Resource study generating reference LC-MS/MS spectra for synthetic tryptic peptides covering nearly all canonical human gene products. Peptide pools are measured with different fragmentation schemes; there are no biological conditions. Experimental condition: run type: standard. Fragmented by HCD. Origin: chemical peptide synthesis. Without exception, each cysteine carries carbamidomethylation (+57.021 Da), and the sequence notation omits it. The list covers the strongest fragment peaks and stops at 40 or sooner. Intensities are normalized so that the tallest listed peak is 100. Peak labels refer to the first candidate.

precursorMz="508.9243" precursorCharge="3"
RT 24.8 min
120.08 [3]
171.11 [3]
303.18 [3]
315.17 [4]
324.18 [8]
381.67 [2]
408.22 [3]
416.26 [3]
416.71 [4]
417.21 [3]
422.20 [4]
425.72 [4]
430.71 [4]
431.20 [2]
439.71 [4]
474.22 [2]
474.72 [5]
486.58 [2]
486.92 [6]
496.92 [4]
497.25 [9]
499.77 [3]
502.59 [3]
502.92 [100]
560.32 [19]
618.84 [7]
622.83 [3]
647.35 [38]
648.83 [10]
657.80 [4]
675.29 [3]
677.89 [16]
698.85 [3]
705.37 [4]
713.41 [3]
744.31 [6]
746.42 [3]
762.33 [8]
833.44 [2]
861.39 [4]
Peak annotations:
303.18 → y2 +QR
416.26 → y3 +L
560.32 → y5 +GS
647.35 → y6 +S
324.18 → y6^2
746.42 → y7 +V
833.44 → y8 +S
618.84 → y12^2
698.85 → y13^2 +C
474.22 → b4
439.71 → b8^2
315.17 → y6-H2O^2
408.22 → y8-H2O^2
675.29 → b6-NH3
762.33 → b7-NH3
381.67 → b7-NH3^2
861.39 → b8-NH3
430.71 → b8-H2O^2
431.20 → b8-NH3^2
474.72 → b9-NH3^2
502.92 → p-H2O^3
120.08 → immonium F
Proposed peptide: QCGKAFSVSGSLQR [99%]
Formula: C63H105N21O21S
Calculated monoisotopic mass: 1523.7515 Da
Precursor error: -0.3 ppm